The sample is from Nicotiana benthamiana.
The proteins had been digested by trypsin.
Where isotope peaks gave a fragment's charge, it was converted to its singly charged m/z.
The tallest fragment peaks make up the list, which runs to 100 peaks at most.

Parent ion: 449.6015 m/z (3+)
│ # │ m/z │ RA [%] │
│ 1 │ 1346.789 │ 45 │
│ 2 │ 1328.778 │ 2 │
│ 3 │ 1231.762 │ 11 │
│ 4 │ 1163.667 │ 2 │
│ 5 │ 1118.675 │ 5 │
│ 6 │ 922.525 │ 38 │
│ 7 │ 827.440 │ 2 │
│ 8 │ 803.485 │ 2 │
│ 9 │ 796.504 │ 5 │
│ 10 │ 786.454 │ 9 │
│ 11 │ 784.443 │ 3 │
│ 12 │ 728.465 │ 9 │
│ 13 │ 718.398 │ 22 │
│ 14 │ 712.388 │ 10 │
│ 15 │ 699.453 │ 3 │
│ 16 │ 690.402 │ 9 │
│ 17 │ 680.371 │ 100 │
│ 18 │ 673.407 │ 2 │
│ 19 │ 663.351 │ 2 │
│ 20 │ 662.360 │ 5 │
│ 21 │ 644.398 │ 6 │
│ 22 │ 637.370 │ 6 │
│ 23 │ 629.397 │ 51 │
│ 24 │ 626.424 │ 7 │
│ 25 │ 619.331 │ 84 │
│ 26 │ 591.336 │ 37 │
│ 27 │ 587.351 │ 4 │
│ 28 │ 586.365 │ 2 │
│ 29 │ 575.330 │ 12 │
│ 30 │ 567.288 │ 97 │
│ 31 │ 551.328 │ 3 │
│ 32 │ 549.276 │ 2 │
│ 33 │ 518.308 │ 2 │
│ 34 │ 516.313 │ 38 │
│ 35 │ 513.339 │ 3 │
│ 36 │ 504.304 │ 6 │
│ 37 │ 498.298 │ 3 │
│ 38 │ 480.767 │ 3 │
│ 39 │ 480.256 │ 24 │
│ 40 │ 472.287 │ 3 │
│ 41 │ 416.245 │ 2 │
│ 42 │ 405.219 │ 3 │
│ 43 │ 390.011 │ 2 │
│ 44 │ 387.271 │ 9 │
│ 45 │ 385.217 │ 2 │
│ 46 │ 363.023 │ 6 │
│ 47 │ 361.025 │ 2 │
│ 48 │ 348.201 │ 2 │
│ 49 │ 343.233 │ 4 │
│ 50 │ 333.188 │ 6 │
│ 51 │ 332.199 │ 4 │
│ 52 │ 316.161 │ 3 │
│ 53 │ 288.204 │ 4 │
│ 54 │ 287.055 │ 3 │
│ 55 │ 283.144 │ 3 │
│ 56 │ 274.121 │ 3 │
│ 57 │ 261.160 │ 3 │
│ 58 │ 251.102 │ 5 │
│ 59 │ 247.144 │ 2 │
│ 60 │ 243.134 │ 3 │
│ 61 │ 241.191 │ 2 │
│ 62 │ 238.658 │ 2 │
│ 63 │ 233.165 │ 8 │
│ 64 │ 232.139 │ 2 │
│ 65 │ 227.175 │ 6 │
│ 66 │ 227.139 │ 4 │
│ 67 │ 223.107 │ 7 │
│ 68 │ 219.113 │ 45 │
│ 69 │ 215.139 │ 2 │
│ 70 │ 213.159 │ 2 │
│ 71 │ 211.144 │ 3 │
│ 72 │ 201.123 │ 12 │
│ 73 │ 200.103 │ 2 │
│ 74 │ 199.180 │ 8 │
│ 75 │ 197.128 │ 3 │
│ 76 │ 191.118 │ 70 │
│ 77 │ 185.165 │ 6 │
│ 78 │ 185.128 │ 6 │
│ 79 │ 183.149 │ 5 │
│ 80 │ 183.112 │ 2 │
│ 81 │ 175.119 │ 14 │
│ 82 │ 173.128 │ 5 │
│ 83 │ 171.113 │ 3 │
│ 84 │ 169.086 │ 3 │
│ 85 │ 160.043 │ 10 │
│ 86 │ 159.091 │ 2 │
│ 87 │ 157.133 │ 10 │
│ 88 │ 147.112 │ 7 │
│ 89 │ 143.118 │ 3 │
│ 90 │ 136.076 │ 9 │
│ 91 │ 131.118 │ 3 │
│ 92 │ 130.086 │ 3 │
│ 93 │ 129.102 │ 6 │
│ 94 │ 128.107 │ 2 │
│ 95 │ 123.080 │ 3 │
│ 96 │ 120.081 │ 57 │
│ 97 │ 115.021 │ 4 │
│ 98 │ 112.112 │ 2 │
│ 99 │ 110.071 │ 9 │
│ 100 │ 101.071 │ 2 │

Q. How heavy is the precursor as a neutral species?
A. In daltons, 1345.783, from (m/z − 1.00728) × 3.

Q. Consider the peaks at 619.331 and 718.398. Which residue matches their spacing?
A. Difference 99.067, in line with valine (V) (residue mass 99.068).

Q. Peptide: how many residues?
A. The peptide is 11 residues long.

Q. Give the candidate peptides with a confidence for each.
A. DLRPHVIEVLR
Est. probability: 99%

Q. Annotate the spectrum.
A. 110.07 = imm(H), 175.12 = y1, 201.12 = a2, 288.20 = y2, 385.22 = b3, 387.27 = y3, 416.25 = b7++, 480.77 = b8++, 498.30 = y4-H2O, 504.30 = int(LRPH), 516.31 = y4, 551.33 = y9-NH3++, 591.34 = a5, 619.33 = b5, 629.40 = y5, 690.40 = a6, 718.40 = b6, 728.47 = y6, 1118.68 = y9, 1231.76 = y10, 1346.79 = p

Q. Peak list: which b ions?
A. b3, b5, b6, b7 and b8.

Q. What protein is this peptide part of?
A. Uncharacterized protein LOC104228433 (LOC104228433, A0A1U7WWZ3, Nicotiana sylvestris), residues 36 to 46 (other genes whose proteins hold it: 1).